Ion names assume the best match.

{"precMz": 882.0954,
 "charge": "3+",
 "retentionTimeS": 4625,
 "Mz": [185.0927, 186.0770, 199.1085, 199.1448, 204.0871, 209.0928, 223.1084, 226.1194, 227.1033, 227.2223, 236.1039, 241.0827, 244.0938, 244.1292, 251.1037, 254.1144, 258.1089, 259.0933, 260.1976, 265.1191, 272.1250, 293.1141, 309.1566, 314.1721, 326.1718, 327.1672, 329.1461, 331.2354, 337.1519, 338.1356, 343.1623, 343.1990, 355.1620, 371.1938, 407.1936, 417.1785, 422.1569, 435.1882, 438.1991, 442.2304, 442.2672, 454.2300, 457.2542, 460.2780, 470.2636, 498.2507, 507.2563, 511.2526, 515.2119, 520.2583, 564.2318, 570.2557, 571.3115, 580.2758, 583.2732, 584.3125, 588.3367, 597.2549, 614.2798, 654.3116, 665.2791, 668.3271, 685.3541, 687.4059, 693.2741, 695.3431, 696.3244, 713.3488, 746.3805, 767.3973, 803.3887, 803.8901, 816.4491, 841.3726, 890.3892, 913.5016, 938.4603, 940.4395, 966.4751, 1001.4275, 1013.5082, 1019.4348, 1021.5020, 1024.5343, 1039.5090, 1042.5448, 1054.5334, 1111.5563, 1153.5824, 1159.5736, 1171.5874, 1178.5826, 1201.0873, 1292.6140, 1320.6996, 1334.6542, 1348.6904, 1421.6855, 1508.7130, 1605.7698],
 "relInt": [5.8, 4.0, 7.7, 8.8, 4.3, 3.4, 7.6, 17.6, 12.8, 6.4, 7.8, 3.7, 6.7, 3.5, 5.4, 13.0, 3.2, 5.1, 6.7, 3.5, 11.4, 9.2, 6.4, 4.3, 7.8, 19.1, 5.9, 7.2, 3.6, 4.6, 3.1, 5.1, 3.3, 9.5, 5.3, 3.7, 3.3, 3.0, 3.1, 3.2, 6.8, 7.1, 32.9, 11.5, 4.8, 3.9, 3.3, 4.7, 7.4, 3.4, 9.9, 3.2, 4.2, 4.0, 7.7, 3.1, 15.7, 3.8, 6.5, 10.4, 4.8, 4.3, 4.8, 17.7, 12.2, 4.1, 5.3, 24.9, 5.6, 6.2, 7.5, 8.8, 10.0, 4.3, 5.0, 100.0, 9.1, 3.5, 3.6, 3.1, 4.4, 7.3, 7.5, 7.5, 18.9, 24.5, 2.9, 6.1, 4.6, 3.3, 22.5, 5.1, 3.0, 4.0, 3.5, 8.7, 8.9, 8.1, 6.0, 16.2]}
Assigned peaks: internal PS = 185.0927; internal TP = 199.1085; b2 = 199.1448; internal EP-H2O = 209.0928; internal SY-CO = 223.1084; internal PQ = 226.1194; internal EP = 227.1033; internal EE-H2O = 241.0827; internal NE = 244.0938; internal SY = 251.1037; internal QE = 258.1089; internal EE = 259.0933; y2 = 260.1976; internal YE-CO = 265.1191; internal VN(deam)G = 272.1250; internal YE = 293.1141; internal PQT-H2O = 309.1566; b3 = 314.1721; internal PEV = 326.1718; internal PQT = 327.1672; internal QEA = 329.1461; y3 = 331.2354; internal EPQ-H2O = 337.1519; internal SSY = 338.1356; internal VNE = 343.1623; a4 = 343.1990; internal EPQ = 355.1620; b4 = 371.1938; internal YEE = 422.1569; internal PSSY = 435.1882; internal QEAL = 442.2304; y4-H2O = 442.2672; internal PEVQ = 454.2300; y8++ = 457.2542; y4 = 460.2780; b5 = 470.2636; internal PQTPS = 511.2526; internal PSSYE = 564.2318; y5-NH3 = 571.3115; internal PEVQE = 583.2732; y5 = 588.3367; internal PEVQEA = 654.3116; a7 = 685.3541; y6 = 687.4059; internal PSSYEE = 693.2741; b7-H2O = 695.3431; b7-NH3 = 696.3244; b7 = 713.3488; y14++ = 803.3887; y14++ isotope = 803.8901; y7 = 816.4491; y8 = 913.5016; b9 = 938.4603; y17++ = 966.4751; b10-H2O = 1021.5020; y9-H2O = 1024.5343; b10 = 1039.5090; y9 = 1042.5448; y10-H2O = 1153.5824; y10 = 1171.5874; b13-H2O = 1292.6140; y11 = 1334.6542; y12 = 1421.6855; y13 = 1508.7130; y14 = 1605.7698
Proposed peptide: VVN(deam)GVNEPQTPSSYEEPEVQEALK (very strong)
Mods: deamidation on N3
Formula: C114H178N28O44
Calculated monoisotopic mass: 2643.2552 Da
Backbone bonds with an ion: 19 of 23
Neutral mass: 2643.264 Da

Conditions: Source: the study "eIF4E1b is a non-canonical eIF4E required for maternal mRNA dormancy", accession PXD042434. Species sampled: Danio rerio. The digesting enzyme was trypsin. Fragmentation used: HCD.